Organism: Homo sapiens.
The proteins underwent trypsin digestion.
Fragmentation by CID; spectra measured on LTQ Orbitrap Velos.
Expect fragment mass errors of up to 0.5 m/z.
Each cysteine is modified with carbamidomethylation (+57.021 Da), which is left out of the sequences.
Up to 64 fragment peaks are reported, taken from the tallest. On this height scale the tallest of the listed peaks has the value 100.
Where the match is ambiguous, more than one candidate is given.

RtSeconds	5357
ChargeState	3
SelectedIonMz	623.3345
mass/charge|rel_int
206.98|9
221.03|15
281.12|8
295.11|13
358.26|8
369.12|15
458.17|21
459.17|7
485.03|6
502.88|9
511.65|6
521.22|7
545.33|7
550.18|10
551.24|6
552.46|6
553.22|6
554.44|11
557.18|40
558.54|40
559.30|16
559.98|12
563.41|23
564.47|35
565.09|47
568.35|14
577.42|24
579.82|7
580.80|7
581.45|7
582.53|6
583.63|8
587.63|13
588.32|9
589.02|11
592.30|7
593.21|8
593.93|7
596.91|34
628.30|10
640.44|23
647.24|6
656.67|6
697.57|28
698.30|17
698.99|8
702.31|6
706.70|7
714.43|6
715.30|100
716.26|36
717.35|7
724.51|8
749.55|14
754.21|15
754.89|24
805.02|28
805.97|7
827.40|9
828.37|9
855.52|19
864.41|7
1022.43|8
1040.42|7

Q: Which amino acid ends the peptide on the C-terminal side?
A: Lysine, written K.

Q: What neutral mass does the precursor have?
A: 1866.982 Da, i.e. (m/z − 1.00728) × 3.

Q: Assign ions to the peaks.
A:
m/z 458.17: y4+
m/z 557.18: y5+ +V
m/z 628.30: y6+ +A
m/z 715.30: y7+ +S
m/z 358.26: y7++
m/z 828.37: y8+ +I
m/z 583.63: y11++ +K[+8.0142]DS
m/z 640.44: y12++ +I
m/z 754.89: y14++ +LD
m/z 805.02: y15++ +T
m/z 855.52: y16++ +T
m/z 702.31: b7+
m/z 1040.42: b10+ +K[+8.0142]DS
m/z 577.42: b11++ +I
m/z 749.55: b15++
m/z 1022.43: b10-H2O+
m/z 568.35: b11-H2O++
m/z 698.30: y7-NH3+ or y13++
m/z 459.17: y4+ M+1
m/z 716.26: y7+ M+1

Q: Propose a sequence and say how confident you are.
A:
1. ASTTLDIK[+8.0142]DSISAVSSEK[+8.0142] | confident

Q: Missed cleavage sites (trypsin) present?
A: None.

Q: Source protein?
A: Microtubule-associated protein 1B (MAP1B, P46821), residues 1233 to 1250.